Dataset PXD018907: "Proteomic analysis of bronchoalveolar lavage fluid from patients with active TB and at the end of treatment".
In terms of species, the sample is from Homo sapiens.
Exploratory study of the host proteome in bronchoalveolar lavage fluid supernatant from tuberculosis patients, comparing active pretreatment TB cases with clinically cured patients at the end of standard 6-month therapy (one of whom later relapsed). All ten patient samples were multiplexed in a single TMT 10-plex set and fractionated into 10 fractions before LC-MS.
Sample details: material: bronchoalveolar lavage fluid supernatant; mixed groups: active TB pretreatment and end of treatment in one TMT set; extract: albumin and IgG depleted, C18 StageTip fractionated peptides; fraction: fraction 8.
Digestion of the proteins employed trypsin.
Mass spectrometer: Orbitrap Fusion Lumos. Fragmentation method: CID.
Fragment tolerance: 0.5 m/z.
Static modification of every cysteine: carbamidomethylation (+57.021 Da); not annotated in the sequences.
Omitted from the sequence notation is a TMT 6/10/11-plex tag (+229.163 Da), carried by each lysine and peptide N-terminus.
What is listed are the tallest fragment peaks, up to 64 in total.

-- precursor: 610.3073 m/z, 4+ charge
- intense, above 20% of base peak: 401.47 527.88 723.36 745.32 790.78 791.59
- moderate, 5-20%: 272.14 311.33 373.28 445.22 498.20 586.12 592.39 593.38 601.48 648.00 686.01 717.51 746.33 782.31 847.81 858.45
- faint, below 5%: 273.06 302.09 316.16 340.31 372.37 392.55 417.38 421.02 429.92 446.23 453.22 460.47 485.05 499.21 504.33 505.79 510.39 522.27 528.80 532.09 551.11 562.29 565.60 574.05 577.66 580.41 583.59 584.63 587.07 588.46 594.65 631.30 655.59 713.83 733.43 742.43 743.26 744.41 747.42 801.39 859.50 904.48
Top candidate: SAGWNIPIGLLYCDLPEPR and a calcium ion in place of two protons (+37.947 Da), position not fixed by the fragments (fairly high, 90%)
Protein: Serotransferrin (TF, P02787); Location: 144-162; Species: Homo sapiens; Measured neutral mass: 2437.200 Da
What each peak is: {"y13^2": 790.78, "b5": 745.32, "y13-NH3^2 or y13-H2O^2": 782.31, "b3": 445.22, "y2": 272.14, "b6": 858.45, "y11^2": 686.01, "y4": 498.20, "b6+i": 859.50, "y15^2": 904.48, "b3+i": 446.23, "y12^2": 742.43, "b4": 631.30, "y4+i": 499.21}